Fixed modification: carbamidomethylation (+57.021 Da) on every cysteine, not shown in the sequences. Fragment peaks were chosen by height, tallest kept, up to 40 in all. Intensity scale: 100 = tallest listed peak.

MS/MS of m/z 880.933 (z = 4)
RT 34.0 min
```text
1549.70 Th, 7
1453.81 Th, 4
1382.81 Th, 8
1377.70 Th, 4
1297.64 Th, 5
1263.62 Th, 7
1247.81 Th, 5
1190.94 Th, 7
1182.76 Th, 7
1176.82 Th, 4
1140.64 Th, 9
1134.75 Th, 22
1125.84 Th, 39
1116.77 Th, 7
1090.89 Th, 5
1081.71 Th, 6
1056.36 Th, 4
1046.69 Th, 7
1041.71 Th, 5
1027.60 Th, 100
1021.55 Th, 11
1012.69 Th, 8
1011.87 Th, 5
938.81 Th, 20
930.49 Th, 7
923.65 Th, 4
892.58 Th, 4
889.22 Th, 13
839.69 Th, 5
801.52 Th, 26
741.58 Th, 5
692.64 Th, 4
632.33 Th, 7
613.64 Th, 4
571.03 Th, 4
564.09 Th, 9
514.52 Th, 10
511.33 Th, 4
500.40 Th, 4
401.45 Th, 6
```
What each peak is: 801.52 y7 | 401.45 y7^2+ | 930.49 y8 +E | 1027.60 y9 +P | 514.52 y9^2+ | 1140.64 y10 +I | 571.03 y10^2+ | 632.33 b6 | 892.58 b8 +PY | 1021.55 b9 +E | 511.33 b9^2+ | 1263.62 b11 +IE | 1377.70 b12 +N | 1549.70 b14 +GD | 839.69 b15^2+ +K | 889.22 b16^2+ +V | 938.81 b17^2+ +V | 1134.75 b21^2+ | 1247.81 b23^2+ +II | 1046.69 b19-H2O^2+ | 1125.84 b21-H2O^2+
Candidate: MGRGETPYEIENGDKVVFSASIIPEPTNEGQR
P(correct): 99%
Mods: none
Theoretical neutral mass: 3519.6940 Da
Matched intensity: 75%
Bonds covered: 14 of 31
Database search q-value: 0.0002
Observed mass: 3519.703 Da
Residues the ladder does not order: M1-T6, P7-Y8, I10-E11, G13-D14, F18-S21, P26-R32

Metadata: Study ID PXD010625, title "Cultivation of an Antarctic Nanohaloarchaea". Sample details: run type: fraction series; organism: Candidatus Nanohaloarchaeum antarcticus with Halorubrum lacusprofundi (enrichment co-culture); material: cells (whole cell protein extract); extract: SDS-PAGE gel slice, in-gel trypsin digest; fraction: gel slice 52-95 kDa. Proteolysis was carried out with trypsin. Mass spectrometer: Orbitrap Fusion Lumos. Fragment tolerance: 0.5 m/z.